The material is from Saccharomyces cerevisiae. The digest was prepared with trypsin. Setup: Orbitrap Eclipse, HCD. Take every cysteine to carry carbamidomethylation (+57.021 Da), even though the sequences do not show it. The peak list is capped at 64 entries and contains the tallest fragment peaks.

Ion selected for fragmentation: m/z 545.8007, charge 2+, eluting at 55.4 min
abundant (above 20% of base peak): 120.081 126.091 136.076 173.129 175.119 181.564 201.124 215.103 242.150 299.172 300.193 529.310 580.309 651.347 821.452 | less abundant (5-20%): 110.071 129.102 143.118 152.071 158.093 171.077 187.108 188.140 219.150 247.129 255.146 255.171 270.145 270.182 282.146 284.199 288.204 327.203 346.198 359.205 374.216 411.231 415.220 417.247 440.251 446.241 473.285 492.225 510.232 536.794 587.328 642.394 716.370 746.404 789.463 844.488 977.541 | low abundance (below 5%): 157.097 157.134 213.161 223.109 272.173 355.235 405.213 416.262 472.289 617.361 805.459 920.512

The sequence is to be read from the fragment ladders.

For the precursor at m/z 545.8007 in charge state 2+, the neutral mass is 1089.587 Da.

In the y series, reading runs from the C-terminus and begins at water plus a proton (19.018):
y1 175.119: +156.101 = R
y2 288.204: +113.085 = L/I
y3 417.247: +129.043 = E
y4 580.309: +163.062 = Y
y5 651.347: +71.038 = A
y? 821.452: +170.105 = a mass that would fit A + V, or G + L/I
y? 977.541: +156.089 = a mass that would fit R, or G + V
Last y ion to whole peptide (MH+): 113.05 = A with the terminal +42.01

Stepping through the b ions from the N-terminus, beginning from a proton (1.007):
b? 171.077: +170.070 = a stretch that the mass alone does not identify
b? 270.145: +99.068 = V
b? 440.251: +170.106 = a mass that would fit A + V, or G + L/I

The complement of y 977.541 lies 57.02 from b 171.077: G

Combined: (+42.01)-AGV<170.106>AYELR. These steps give only the mass of each gap. Leu and Ile weigh the same, so both are written L.

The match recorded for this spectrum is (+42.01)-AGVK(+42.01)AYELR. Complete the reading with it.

K(+42.01) weighs 170.106, for the gap of 170.106.
Whole peptide: calculated 1089.582 Da, measured 1089.587.

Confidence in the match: very strong
Fragment matches: 126.091 [immonium K(ac)-17]; 136.076 [immonium Y]; 143.118 [immonium K(ac)]; 158.093 [y1-17]; 171.077 [b2]; 175.119 [y1]; 242.150 [a3]; 270.145 [b3]; 282.146 [y4-17(2+)]; 288.204 [y2]; 327.203 [internal GVK(+42.01)]; 405.213 [internal K(+42.01)AY]; 411.231 [y6(2+)]; 417.247 [y3]; 440.251 [b4]; 536.794 [precursor-18(2+)]; 580.309 [y4]; 651.347 [y5]; 821.452 [y6]; 977.541 [y8]